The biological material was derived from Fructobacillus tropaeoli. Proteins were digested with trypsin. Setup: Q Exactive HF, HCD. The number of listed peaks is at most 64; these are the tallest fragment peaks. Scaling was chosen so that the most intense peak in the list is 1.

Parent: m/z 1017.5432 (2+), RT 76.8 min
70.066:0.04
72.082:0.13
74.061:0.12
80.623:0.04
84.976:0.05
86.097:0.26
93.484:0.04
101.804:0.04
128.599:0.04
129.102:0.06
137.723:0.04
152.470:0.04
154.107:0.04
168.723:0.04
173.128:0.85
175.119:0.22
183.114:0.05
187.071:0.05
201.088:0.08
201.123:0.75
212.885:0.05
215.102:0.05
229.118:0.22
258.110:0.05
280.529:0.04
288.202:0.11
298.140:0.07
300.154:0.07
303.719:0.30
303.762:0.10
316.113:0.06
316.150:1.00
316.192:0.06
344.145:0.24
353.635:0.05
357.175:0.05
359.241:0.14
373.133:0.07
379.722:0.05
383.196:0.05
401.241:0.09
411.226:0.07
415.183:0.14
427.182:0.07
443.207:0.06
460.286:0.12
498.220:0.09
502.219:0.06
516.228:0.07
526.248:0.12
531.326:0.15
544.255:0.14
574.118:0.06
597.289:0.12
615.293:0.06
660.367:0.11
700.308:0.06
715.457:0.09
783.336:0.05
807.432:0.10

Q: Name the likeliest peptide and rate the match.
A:
#1 TVDLDAEGVILTFEATAIR - 99%

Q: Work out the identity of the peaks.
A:
y1	175.119
y2	288.202
y3	359.241
y4	460.286
y5	531.326
y6	660.367
y7	807.432
b2	201.123
b3	316.150
b5	544.255
b6	615.293
b2-H2O	183.114
b3-H2O	298.140
b4-H2O	411.226
b5-H2O	526.248
b6-H2O	597.289
a1	74.061
a2	173.128
int(DA)	187.071
int(AE)	201.088
int(VD)	215.102
int(DL)	229.118
int(AEG)	258.110
int(LDA)	300.154
int(DAE)	316.113
int(DLD)	344.145
int(AEGV)	357.175
int(DAEG)	373.133
int(DLDA)	415.183
imm V	72.082
imm L/I	86.097

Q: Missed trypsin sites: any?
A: There are none.

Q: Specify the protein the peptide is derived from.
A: Preprotein translocase, YajC subunit (yajC, A0A3F3HFG4), residues 61 to 79.